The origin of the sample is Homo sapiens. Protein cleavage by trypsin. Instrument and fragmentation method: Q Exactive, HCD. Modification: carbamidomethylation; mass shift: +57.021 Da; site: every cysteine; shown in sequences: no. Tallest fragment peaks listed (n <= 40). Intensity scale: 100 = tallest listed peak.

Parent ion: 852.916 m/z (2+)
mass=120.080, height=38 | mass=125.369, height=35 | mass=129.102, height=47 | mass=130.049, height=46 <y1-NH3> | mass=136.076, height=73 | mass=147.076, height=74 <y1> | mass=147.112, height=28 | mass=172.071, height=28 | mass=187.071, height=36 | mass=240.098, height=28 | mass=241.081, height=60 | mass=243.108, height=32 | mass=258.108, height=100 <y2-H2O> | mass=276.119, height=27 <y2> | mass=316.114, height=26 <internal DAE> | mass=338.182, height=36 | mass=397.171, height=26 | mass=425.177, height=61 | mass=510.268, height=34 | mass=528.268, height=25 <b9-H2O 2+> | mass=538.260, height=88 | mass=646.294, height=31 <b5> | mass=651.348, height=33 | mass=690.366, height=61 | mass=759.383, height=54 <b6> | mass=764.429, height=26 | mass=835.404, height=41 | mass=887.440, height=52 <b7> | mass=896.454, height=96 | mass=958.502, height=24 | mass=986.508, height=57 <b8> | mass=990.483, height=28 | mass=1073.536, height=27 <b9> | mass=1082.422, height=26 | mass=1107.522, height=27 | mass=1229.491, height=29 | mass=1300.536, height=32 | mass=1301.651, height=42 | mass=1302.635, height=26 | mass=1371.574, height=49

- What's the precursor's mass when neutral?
  From (m/z − 1.00728) × 2 we get 1703.817 Da.

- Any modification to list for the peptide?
  No modification to report.

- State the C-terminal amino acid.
  Glutamine (Q).

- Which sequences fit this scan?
  KQCQTLQVSVADAEQ (0.99)